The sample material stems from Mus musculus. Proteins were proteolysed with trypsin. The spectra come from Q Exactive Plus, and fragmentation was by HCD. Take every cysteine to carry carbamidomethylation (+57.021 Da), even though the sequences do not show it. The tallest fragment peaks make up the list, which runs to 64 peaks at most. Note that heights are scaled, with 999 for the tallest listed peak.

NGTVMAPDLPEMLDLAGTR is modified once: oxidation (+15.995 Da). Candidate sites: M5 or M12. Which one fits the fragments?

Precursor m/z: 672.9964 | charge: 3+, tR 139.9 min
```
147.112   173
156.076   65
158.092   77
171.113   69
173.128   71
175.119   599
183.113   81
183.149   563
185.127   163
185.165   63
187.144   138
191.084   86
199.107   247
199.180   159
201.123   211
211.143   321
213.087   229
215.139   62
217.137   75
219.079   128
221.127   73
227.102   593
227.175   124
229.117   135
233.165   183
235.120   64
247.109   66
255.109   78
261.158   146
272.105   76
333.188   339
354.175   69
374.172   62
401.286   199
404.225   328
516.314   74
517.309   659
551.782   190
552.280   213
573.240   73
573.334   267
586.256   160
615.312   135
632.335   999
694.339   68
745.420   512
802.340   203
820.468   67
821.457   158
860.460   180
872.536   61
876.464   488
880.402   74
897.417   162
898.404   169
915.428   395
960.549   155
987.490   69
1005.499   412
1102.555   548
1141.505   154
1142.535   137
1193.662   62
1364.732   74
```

NGTVM[Oxidation]APDLPEMLDLAGTR, modified at M5. M5 fits y8 at 876.464, y9 at 1005.499 and y10 at 1102.555; the alternative, M12, fails to.

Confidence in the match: 0.99
Ions assigned: 175.119 [y1], 333.188 [y3], 404.225 [y4], 517.309 [y5], 632.335 [y6], 745.420 [y7], 876.464 [y8], 1005.499 [y9], 1102.555 [y10], 551.782 [y10++], 802.340 [b8], 915.428 [b9], 158.092 [y1-NH3], 615.312 [y6-NH3], 987.490 [y9-H2O], 255.109 [b3-H2O], 354.175 [b4-H2O], 897.417 [b9-H2O], 898.404 [b9-NH3], 173.128 [TV-CO internal], 183.113 [TV-H2O internal], 183.149 [LP-CO internal], 185.127 [LA internal], 191.084 [M[Oxidation]A-CO internal], 199.107 [PE-CO internal], 201.123 [TV internal], 211.143 [LP internal], 213.087 [PD internal], 219.079 [M[Oxidation]A internal], 227.102 [PE internal], 229.117 [DL internal], 247.109 [VM[Oxidation] internal], 374.172 [EML internal], 586.256 [PEMLD internal], 552.280 [y10++ isotope]